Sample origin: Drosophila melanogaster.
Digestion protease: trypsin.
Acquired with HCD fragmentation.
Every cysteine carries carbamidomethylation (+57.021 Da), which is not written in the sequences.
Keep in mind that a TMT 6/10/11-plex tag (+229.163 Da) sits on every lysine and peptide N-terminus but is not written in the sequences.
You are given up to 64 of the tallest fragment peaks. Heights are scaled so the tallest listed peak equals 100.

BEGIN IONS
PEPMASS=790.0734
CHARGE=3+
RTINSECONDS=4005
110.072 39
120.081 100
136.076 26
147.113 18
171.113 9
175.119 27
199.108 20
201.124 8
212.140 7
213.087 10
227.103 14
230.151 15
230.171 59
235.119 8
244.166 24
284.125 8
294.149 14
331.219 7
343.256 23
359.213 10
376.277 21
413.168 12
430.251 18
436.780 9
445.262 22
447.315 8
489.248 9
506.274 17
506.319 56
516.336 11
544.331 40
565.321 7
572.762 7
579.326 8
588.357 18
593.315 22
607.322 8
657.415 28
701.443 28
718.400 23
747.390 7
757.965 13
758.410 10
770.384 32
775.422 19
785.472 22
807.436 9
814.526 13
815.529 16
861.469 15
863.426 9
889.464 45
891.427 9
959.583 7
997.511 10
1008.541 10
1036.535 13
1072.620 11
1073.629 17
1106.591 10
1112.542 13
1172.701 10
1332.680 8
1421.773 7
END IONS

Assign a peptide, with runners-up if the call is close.
SQVIQGNNSVDNIYTPSFR, probability 0.99

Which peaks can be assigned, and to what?
120.081 -> imm F | 136.076 -> imm Y | 175.119 -> y1 | 230.171 -> whole tag | 445.262 -> b2 | 489.248 -> y4-NH3 | 506.274 -> y4 | 516.336 -> a3 | 544.331 -> b3 | 607.322 -> y5 | 657.415 -> b4 | 770.384 -> y6 | 785.472 -> b5 | 997.511 -> y8 | 1112.542 -> y9

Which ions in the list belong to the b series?
b2, b3, b4 and b5.

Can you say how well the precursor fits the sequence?
The theoretical value, m/z 790.0747, yields a relative error of -1.6 ppm.

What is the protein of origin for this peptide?
Nipped-B protein (Nipped-B, Q7PLI2), residues 1486 to 1504 (shared; other genes: 1).